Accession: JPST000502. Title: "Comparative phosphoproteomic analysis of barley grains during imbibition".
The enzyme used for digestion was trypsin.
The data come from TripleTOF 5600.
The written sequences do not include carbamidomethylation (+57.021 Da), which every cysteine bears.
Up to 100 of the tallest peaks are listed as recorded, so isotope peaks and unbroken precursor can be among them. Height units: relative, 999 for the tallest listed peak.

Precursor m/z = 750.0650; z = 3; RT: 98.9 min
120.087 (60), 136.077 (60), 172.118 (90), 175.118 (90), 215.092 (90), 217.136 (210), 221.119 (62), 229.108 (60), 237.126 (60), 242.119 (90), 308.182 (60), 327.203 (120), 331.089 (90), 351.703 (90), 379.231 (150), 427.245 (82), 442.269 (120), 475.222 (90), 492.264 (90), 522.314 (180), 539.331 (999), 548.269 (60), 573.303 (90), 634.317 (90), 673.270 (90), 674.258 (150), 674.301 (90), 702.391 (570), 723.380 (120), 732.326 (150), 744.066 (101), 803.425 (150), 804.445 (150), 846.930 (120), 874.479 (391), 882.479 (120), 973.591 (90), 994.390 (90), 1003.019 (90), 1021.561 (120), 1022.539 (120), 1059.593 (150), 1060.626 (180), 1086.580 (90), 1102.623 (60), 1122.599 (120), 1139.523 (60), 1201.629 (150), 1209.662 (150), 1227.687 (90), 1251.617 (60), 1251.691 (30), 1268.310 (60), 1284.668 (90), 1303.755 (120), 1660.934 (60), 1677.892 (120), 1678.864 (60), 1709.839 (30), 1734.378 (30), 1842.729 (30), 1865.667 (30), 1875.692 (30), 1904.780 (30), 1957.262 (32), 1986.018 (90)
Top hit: MIPTKPMVVETFATYPPLGR
Probability: 99%
Elemental formula: C104H166N24O27S2 | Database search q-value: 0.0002 | Observed mass: 2247.173 Da
Peak identities:
136.077  imm Y
175.118  y1+
217.136  a2+
327.203  int PTK
351.703  y6++
442.269  y4+
522.314  y5-NH3+
539.331  y5+
702.391  y6+
723.380  b13++
744.066  prec-H2O+++
803.425  y7+
846.930  b15-NH3++
874.479  y8+
1021.561  y9+
1122.599  y10+
1251.617  y11+
1677.892  y15+
1709.839  b15+
1986.018  y18-H2O+